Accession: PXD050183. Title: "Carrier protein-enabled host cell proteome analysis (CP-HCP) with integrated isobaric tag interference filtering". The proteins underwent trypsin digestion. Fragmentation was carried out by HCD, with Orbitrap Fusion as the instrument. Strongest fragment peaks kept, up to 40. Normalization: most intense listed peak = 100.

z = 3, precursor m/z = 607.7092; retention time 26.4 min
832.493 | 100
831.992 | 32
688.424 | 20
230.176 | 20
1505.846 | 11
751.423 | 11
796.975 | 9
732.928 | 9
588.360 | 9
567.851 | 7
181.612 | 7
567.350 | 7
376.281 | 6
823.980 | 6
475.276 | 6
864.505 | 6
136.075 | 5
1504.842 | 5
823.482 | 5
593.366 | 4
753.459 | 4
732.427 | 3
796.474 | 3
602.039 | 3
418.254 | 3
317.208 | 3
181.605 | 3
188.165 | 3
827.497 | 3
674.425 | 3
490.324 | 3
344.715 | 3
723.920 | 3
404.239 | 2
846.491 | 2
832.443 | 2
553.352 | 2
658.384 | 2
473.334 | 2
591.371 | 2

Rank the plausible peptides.
(tmt)-SSAIYLLRPTNK(tmt)
How sure: firm, 99%

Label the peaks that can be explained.
136.075 [Imm-Y]; 317.208 [b1]; 344.715 [y4^2]; 376.281 [y1]; 404.239 [b2]; 475.276 [b3]; 490.324 [y2]; 567.350 [b8^2]; 567.851 [b8^2 iso1]; 588.360 [b4]; 591.371 [y3]; 602.039 [prec-NH3^3]; 688.424 [y4]; 751.423 [b5]; 827.497 [y5-NH3]; 846.491 [b6-H2O]; 864.505 [b6]